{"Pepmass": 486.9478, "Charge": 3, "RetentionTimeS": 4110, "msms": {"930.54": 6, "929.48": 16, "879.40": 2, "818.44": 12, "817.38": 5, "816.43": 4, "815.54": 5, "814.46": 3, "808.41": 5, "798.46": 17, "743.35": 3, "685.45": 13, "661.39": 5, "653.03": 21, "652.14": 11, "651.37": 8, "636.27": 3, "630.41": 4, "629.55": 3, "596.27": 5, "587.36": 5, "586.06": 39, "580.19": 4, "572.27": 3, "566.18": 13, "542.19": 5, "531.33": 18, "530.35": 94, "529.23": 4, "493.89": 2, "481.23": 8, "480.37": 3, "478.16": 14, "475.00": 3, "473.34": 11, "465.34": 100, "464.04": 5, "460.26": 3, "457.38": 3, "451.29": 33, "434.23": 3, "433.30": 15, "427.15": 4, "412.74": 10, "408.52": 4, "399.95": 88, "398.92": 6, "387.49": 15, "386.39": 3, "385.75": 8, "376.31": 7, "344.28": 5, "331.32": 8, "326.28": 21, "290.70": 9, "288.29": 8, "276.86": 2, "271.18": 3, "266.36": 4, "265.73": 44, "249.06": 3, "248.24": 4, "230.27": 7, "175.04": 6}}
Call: (tmt)-NHVAFMPGK(tmt)
Reliability: 0.99
Calculated mass: 1457.8219 Da; Cleavages seen: 8 of 8; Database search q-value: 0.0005; Species: Paratrimastix pyriformis; Precursor neutral mass: 1457.822 Da; Specificity: one end was not made by the enzyme
Fragment matches: 465.34 b6 2+ | 530.35 y3 | 399.95 b5 2+ | 265.73 y3 2+ | 326.28 b4 2+ | 531.33 y3 isotope | 798.46 b5 | 929.48 b6 | 433.30 y2 | 290.70 b3 2+ | 331.32 y4 2+ | 651.37 b4 | 481.23 b2 | 376.31 y1 | 930.54 b6 isotope | 808.41 y5 | 344.28 b1 | 661.39 y4 | 434.23 y2 isotope | 879.40 y6

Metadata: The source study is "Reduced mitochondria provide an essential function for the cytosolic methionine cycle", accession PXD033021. Sampled organism(s): Paratrimastix pyriformis. Conditions of this sample: material: cells; tmt channels: differential centrifugation subcellular fractions (LOPIT). The proteins were cleaved with trypsin. Fragmentation was carried out by CID, with Orbitrap Fusion as the instrument. The fragment scans are low resolution (about ±0.5 m/z).